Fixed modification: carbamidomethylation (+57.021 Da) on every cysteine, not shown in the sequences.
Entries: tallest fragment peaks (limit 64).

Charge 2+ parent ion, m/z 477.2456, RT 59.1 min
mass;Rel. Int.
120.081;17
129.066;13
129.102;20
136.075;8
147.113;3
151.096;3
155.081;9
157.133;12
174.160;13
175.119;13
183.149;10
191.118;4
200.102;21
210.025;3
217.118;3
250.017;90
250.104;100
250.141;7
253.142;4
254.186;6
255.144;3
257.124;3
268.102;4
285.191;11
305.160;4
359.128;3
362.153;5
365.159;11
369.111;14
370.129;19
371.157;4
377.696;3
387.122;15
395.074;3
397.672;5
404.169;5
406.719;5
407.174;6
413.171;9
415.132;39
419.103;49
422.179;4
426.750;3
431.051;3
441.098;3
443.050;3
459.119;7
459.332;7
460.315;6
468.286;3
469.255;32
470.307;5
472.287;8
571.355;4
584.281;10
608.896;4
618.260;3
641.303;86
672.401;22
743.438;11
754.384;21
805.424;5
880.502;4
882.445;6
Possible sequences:
  AGAIGN(deam)FFR, probability 99%
Modified residues: deamidation on N6
Theoretical neutral mass: 952.4767 Da
Precursor mass error: -0.0 ppm
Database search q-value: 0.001
Precursor neutral mass: 952.477 Da
Stretches of unproven order: none
Fragment ions: 120.081 Imm-F, 129.066 b2, 175.119 y1, 200.102 b3, 305.160 y2-NH3, 377.696 y6++, 469.255 y3, 584.281 y4, 641.303 y5, 754.384 y6, 882.445 y8

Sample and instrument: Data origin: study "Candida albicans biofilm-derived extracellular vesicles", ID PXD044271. The sample comes from Candida albicans. Conditions of this sample: strain: SC5314; material: biofilm-derived extracellular vesicles; medium: RPMI 1640 with HEPES; time: 48 h biofilm growth. Proteins were digested with trypsin. MS instrument: Q Exactive HF.